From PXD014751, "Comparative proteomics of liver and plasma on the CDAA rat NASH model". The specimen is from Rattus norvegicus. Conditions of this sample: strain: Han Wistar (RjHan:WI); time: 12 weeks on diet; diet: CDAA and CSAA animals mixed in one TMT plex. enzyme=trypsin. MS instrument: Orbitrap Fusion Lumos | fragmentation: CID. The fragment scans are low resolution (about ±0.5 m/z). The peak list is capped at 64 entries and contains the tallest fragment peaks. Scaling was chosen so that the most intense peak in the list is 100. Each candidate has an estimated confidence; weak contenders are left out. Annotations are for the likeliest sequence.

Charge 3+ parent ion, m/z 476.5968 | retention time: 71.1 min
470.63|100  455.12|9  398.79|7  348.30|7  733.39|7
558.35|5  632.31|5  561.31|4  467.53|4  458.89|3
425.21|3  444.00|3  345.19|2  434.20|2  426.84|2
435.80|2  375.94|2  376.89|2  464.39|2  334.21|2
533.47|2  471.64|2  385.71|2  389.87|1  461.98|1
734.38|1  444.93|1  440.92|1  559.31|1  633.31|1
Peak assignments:
mz,ion
345.19,y3 +GLR
561.31,y5 +SE
632.31,y6 +A
733.39,y7 +T
558.35,b4
348.30,b5^2 +H
398.79,b6^2 +T
434.20,b7^2 +A
425.21,b7-H2O^2
470.63,parent-H2O^3
559.31,b4 isotope
633.31,y6 isotope
734.38,y7 isotope
Leading candidate: [TMT6plex]-AVSAHTASEGLR
Certainty: very strong, 99%
Modified residues: a TMT 6/10/11-plex tag on the N-terminus; Chemical formula: C57[13C]4H103N18[15N]O20; Share of listed intensity explained: 78%; Bonds covered: 5 of 11; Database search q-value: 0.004; Protein: Collagen alpha-1(XIV) chain (Col14a1, A6HRH1); Position in protein: 425-436; Measured neutral mass: 1426.769 Da; Peptide ends: one end was not made by the enzyme; Residues the ladder does not order: A1-A4, S8-E9, G10-R12